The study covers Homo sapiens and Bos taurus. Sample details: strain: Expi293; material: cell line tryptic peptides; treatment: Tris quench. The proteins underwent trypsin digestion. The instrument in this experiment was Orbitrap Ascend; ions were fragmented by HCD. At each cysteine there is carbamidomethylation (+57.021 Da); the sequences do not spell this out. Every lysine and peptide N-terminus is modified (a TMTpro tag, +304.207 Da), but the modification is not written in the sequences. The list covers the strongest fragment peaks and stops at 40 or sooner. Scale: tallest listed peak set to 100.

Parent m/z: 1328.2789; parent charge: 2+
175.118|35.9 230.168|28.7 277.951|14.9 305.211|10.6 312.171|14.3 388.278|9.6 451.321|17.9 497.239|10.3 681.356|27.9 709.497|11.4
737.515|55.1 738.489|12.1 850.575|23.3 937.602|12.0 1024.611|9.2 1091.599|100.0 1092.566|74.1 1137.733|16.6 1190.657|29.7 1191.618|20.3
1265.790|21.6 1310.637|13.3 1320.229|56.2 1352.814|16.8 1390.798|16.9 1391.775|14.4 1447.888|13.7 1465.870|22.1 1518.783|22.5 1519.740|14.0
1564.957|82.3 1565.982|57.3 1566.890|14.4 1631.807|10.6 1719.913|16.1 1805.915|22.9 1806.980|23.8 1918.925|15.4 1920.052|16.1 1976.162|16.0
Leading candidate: KISSIQSIVPALEIANAHR
Probability correct: 90%
Alternatives: nothing close
Molecular formula: C106[13C]14H205N29[15N]4O33
Theoretical neutral mass: 2654.5729 Da
Share of listed intensity explained: 41%
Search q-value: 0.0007
Source protein: 60 kDa heat shock protein, mitochondrial (HSPD1, P10809)
Protein positions: 250-268
Measured neutral mass: 2654.543 Da
Order not shown by the fragments: I2-I5, P10-A17
Annotation: 175.118 -> y1 +R, 312.171 -> y2 +H, 1091.599 -> y10, 1190.657 -> y11 +V, 1390.798 -> y13 +SI, 737.515 -> b1 +K, 1137.733 -> b5, 1265.790 -> b6 +Q, 1352.814 -> b7 +S, 1564.957 -> b9 +IV, 1447.888 -> b8-H2O, 305.211 -> tag ion